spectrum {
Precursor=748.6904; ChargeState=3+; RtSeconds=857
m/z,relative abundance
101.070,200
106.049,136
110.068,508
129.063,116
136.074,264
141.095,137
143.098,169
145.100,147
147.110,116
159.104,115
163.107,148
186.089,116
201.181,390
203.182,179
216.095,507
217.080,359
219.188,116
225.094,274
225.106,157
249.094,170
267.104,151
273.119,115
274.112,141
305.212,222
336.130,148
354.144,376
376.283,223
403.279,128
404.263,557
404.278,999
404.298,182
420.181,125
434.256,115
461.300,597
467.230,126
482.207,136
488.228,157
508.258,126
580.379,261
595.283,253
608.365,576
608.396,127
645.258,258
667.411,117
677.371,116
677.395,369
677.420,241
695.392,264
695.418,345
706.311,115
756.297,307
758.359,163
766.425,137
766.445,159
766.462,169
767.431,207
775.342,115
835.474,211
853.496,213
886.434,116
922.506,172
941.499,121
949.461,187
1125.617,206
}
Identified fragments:
101.07: immonium Q
106.05: y(1)
110.07: immonium H
136.07: immonium Y
216.10: y(2)-H2O
217.08: y(2)-NH3
273.12: internal SGQ
305.21: cleaved tag
376.28: a(1)
404.28: b(1)
420.18: internal QQY
461.30: b(2)
580.38: a(3)
595.28: y(5)-H2O
608.37: b(3)
677.40: b(4)-H2O
695.39: b(4)
766.45: b(5)
775.34: y(14)^2
835.47: b(6)-H2O
922.51: b(7)-H2O
949.46: b(15)^2
Assignment: (+304.21)-VGFSASSGQQYQSHELQS (0.70)
Precursor neutral mass: 2243.049 Da

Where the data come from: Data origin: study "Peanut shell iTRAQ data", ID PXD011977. Sample: Arachis hypogaea. Sample conditions: run type: fraction series; material: shell; extract: high-pH reversed-phase peptide fraction; itraq channels: mixed treatment conditions. Digested with trypsin. For these measurements the instrument was TripleTOF 5600.